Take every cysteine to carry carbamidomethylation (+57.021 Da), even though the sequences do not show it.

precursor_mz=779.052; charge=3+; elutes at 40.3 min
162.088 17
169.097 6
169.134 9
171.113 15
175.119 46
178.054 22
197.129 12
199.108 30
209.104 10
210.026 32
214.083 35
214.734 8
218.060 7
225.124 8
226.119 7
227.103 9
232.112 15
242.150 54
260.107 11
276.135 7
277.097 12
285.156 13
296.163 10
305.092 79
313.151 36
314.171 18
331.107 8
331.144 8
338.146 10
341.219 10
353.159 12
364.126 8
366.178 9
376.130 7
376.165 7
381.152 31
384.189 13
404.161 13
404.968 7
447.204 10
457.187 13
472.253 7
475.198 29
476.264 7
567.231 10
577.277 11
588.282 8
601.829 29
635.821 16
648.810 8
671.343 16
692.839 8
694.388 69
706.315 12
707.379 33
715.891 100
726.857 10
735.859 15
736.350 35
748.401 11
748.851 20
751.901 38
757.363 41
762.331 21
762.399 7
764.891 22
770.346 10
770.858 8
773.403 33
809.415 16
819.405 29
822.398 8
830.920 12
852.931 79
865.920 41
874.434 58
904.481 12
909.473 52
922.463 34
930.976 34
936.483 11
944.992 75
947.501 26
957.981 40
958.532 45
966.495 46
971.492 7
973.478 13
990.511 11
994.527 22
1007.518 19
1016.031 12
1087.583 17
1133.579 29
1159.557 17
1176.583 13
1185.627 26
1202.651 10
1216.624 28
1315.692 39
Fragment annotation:
- 175.119: y1
- 277.097: a3
- 305.092: b3
- 331.144: internal-CVA
- 376.165: a4
- 404.161: b4
- 447.204: a5
- 457.187: b5-H2O
- 475.198: b5
- 588.282: b6
- 601.829: y10^2
- 707.379: y12-NH3^2
- 715.891: y12^2
- 764.891: y13-NH3^2
- 773.403: y13^2
- 822.398: y14-NH3^2
- 830.920: y14^2
- 865.920: y15-NH3^2
- 874.434: y15^2
- 922.463: y16-NH3^2
- 930.976: y16^2
- 957.981: y17-NH3^2
- 966.495: y17^2
- 1007.518: y18-NH3^2
- 1016.031: y18^2
- 1087.583: y9-H2O
- 1185.627: y10-NH3
- 1202.651: y10
Assignment: SGCVAISDDGK[Carbamyl]PVMNSLVMRR
Estimated confidence: very weak, 30%
Other contenders: none in contention
Neutral mass: 2334.134 Da

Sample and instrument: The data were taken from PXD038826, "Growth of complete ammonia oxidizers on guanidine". Organism of origin: Candidatus Nitrospira inopinata. Cells lysed in urea/thiourea, reduced with DTT, alkylated with iodoacetamide, trypsin digested, desalted on C18 ZipTips; nanoLC-MS on Q Exactive HF, Orbitrap MS 350-1550 m/z at 120,000 resolution. Protease for the digest: trypsin. How were the spectra acquired? On Q Exactive HF, using HCD.